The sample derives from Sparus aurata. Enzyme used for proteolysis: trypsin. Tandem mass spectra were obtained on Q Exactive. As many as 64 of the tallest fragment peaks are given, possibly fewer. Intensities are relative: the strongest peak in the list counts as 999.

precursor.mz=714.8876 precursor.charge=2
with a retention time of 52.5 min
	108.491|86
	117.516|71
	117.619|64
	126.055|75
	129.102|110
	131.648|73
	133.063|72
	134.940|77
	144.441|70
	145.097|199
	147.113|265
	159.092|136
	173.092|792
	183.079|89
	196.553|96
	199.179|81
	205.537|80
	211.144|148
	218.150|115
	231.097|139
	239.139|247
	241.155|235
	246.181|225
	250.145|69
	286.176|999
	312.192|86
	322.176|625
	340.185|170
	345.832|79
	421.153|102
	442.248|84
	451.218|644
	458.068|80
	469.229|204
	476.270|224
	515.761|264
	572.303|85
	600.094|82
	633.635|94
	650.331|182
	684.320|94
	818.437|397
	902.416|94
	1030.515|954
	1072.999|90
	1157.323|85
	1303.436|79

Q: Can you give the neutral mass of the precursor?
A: Take the m/z, subtract 1.00728, multiply what remains by 2, and you get 1427.761 Da.

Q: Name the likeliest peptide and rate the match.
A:
1. TALLPDSRLDEAK (very strong, 99%)

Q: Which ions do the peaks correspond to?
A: [(147.113, "y1"), (218.150, "y2"), (818.437, "y7"), (1030.515, "y9"), (515.761, "y9²⁺"), (572.303, "y10²⁺"), (173.092, "b2"), (286.176, "b3"), (129.102, "y1-H2O"), (145.097, "a2"), (211.144, "int LP")]

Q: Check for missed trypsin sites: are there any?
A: 1 found, after R8.